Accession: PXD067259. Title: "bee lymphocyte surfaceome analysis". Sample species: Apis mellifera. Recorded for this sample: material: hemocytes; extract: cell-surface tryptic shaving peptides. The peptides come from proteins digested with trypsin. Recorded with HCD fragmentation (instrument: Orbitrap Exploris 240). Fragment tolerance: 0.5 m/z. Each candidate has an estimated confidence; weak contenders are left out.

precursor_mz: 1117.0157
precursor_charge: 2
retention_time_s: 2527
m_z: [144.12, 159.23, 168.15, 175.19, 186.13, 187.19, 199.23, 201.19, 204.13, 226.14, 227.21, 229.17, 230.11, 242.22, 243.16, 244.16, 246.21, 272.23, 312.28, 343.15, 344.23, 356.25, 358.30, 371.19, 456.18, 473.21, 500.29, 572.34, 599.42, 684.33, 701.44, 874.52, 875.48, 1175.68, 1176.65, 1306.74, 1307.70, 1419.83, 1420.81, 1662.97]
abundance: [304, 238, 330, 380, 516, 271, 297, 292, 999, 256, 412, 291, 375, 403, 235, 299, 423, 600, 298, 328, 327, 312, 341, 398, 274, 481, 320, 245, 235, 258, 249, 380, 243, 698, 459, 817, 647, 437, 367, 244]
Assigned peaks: 175.19 [y(1) +R], 272.23 [y(2) +P], 371.19 [y(3) +V], 500.29 [y(4) +E], 599.42 [y(5) +V], 874.52 [y(8) +STS], 1175.68 [y(11) +GED], 1306.74 [y(12) +M], 1419.83 [y(13) +I], 230.11 [b(2) +DN], 473.21 [b(4) +NE], 572.34 [b(5) +V], 456.18 [b(4)-NH3], 684.33 [b(6)-NH3], 701.44 [b(6) or y(13)-H2O++], 875.48 [y(8) isotope], 1176.65 [y(11) isotope], 1307.70 [y(12) isotope], 1420.81 [y(13) isotope]
Peptide call: DNNEVEIIMGEDSTSVEVPR
Estimated confidence: 0.99
Modified residues: none; Precursor error: -2.1 ppm; From protein: Nucleoprotein TPR (LOC412508, A0A7M7GU02); Taxon: Apis mellifera; Precursor neutral mass: 2232.017 Da; Residues whose order the peaks leave open: D1-N2, N3-E4, E6-I7, G10-D12, S13-S15